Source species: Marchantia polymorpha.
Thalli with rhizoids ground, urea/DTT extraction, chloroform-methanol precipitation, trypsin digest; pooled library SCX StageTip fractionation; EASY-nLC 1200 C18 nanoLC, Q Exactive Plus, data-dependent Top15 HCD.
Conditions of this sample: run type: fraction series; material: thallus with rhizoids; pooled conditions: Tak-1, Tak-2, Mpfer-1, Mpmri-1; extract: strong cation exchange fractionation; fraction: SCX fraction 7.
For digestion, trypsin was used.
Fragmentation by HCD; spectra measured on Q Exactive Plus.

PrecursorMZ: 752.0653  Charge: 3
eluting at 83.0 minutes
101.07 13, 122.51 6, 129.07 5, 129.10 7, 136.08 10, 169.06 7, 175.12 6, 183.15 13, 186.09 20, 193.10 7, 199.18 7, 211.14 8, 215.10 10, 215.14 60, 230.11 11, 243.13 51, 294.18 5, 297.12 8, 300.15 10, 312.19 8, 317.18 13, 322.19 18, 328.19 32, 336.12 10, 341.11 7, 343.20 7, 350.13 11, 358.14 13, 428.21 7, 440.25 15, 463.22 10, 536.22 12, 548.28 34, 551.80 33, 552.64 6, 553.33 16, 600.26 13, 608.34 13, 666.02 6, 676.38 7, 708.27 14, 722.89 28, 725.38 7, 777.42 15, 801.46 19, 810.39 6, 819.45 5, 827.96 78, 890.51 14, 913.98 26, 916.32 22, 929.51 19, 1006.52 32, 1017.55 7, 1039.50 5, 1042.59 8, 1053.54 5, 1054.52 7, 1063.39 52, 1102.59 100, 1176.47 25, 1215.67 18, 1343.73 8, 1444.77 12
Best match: LEGQGDPITQLPDLTKPEFR (almost certain, 99%)
PTMs: none
Formula: C100H160N26O33
Theoretical neutral mass: 2253.1641 Da
Explained intensity: 67%
Backbone bonds with an ion: 14 of 19
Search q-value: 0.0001
Neutral mass: 2253.174 Da
Order taken from the database: L1-E2, G5-D6, P7-I8, P12-D13, P17-E18
Ions assigned:
ion	m/z
immonium Q	101.07
y(1)	175.12
internal-PI-CO	183.15
internal-GQ	186.09
internal-PI	211.14
a(2)	215.14
internal-TQ	230.11
b(2)	243.13
internal-PIT-H2O	294.18
b(3)	300.15
internal-PIT	312.19
y(2)	322.19
internal-ITQ	343.20
internal-GQGD	358.14
b(4)	428.21
internal-PITQ	440.25
y(4)	548.28
y(9) 2+	551.80
internal-PITQL	553.33
b(6)	600.26
y(10) 2+	608.34
y(5)	676.38
y(12) 2+	722.89
y(6)	777.42
b(8)	810.39
y(14)-NH3 2+	819.45
y(14) 2+	827.96
y(7)	890.51
y(16) 2+	913.98
y(18) 2+	1006.52
b(10)	1039.50
y(9)	1102.59
y(10)	1215.67
y(11)	1343.73
y(12)	1444.77